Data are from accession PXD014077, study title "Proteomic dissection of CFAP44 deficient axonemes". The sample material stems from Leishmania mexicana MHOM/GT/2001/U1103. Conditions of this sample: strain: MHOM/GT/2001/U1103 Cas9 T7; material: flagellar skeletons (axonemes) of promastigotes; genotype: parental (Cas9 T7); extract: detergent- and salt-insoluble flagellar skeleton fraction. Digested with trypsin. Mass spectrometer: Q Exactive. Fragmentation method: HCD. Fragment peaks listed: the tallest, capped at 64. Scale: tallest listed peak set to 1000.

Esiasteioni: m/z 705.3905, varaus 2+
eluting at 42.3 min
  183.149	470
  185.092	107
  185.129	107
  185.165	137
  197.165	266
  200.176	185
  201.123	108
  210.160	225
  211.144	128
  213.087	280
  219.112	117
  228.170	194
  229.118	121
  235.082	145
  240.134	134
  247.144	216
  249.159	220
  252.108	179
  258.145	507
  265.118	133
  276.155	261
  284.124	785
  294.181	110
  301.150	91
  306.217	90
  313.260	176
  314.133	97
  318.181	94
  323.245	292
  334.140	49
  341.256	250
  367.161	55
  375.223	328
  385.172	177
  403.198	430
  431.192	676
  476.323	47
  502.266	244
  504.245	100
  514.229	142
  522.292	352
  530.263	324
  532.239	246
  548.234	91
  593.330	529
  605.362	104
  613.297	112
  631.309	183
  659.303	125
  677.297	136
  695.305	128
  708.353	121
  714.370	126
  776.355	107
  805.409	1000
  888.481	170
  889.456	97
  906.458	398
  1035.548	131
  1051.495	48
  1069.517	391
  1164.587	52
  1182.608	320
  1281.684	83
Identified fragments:
y2 276.155
y3 375.223
y4 522.292
y5 593.330
y6 708.353
y7 805.409
y8 906.458
y9 1069.517
y10 1182.608
y11 1281.684
b2 228.170
b3 341.256
b5 605.362
b8 888.481
b9 1035.548
y2-18 258.145
y9-18 1051.495
y10-18 1164.587
b2-18 210.160
b2-17 211.144
b3-18 323.245
a2 200.176
a3 313.260
PD-28 internal 185.092
VE-28 internal 201.123
PD internal 213.087
AF internal 219.112
VE internal 229.118
FV internal 247.144
YT internal 265.118
PDA internal 284.124
TPD internal 314.133
AFV internal 318.181
DAF internal 334.140
TPDA internal 385.172
PDAF internal 431.192
PDAFV internal 530.263
PDAFVE internal 659.303
ID: KVIYTPDAFVEK
Certainty: very strong
Not ruled out: n/a
Modifications: none
Chemical formula: C67H104N14O19
Calculated mass: 1408.7602 Da
Explained intensity: 70%
Bond coverage: 10 of 11
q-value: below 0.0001
Species: Leishmania mexicana